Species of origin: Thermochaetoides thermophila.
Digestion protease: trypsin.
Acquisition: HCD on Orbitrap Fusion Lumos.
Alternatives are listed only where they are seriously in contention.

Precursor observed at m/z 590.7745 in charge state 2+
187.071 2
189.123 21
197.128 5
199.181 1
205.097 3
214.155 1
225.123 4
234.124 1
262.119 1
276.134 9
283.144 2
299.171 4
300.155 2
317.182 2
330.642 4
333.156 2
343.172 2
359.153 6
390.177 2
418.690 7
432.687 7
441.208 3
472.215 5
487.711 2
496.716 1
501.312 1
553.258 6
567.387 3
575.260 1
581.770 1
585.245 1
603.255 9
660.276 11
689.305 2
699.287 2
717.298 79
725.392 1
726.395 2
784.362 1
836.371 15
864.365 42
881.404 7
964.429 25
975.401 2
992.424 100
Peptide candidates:
* RGEEMGGFQLG | 99%
PTMs: none | Calculated monoisotopic mass: 1179.5343 Da | Precursor mass error: +0.2 ppm | Intensity explained: 90% | Backbone bonds with an ion: 8 of 10 | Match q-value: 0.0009 | Source protein: Phosphatidylserine decarboxylase proenzyme 1, mitochondrial (PSD1, G0SGZ1) | Residues: 459-469 | Termini: one end was not made by the enzyme | Order taken from the database: R1-E3
Marked peaks:
y2 189.123
y3 317.182
b3 343.172
b4 472.215
b5 603.255
b6 660.276
b6^2+ 330.642
b7 717.298
b7^2+ 359.153
b8 864.365
b8^2+ 432.687
b9 992.424
b9^2+ 496.716
b10^2+ 553.258
y3-H2O 299.171
y3-NH3 300.155
b5-H2O 585.245
b7-H2O 699.287
b9-NH3 975.401
b9-H2O^2+ 487.711
a5 575.260
a7 689.305
a8 836.371
a9 964.429
parent-H2O^2+ 581.770
int. GE 187.071
int. GF 205.097
int. GGF 262.119
int. FQ 276.134
int. GFQ 333.156
int. GGFQ 390.177